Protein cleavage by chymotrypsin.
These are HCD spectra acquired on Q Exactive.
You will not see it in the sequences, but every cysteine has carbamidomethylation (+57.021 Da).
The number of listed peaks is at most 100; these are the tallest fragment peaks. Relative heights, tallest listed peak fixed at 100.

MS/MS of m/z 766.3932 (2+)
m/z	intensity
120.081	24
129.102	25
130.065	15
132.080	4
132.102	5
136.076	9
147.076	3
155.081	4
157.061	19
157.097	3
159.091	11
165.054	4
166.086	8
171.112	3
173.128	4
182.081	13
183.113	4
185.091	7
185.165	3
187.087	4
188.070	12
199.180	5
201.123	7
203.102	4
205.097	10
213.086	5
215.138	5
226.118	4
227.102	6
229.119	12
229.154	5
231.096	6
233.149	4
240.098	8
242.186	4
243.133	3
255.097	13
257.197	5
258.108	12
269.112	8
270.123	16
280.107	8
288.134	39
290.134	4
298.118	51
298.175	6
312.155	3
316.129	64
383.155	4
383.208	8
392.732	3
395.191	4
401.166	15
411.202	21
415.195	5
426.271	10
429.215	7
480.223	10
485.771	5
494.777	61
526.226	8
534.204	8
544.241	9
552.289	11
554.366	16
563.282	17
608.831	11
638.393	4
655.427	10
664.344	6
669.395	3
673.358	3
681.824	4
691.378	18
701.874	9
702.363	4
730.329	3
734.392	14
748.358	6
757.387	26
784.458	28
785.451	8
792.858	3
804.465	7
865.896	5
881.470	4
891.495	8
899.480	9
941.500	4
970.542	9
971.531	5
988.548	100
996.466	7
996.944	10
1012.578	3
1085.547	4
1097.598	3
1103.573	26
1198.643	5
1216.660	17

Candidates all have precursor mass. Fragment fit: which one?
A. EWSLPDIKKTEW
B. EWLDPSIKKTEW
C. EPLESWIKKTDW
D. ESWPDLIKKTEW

B - EWLDPSIKKTEW. Ion types: b and y; matched: 11 for A, 18 for B, 4 for C and 8 for D.

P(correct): 99%
Peak labels:
mz,ion
205.097,y1
563.282,y4
691.378,y5
804.465,y6
891.495,y7
988.548,y8
494.777,y8^2
1103.573,y9
552.289,y9^2
1216.660,y10
608.831,y10^2
701.874,y11^2
316.129,b2
429.215,b3
544.241,b4
1097.598,b9
1198.643,b10
664.344,b11^2
187.087,y1-H2O
970.542,y8-H2O
485.771,y8-H2O^2
298.118,b2-H2O
411.202,b3-H2O
526.226,b4-H2O
288.134,a2
757.387,precursor-H2O^2
157.097,internal-PS-CO
173.128,internal-SI-CO
183.113,internal-SI-H2O
185.091,internal-PS
201.123,internal-SI
203.102,internal-TE-CO
213.086,internal-DP
229.119,internal-LD
231.096,internal-TE
242.186,internal-IK
257.197,internal-KK
298.175,internal-PSI
415.195,internal-WLD
426.271,internal-PSIK
554.366,internal-PSIKK
159.091,immonium W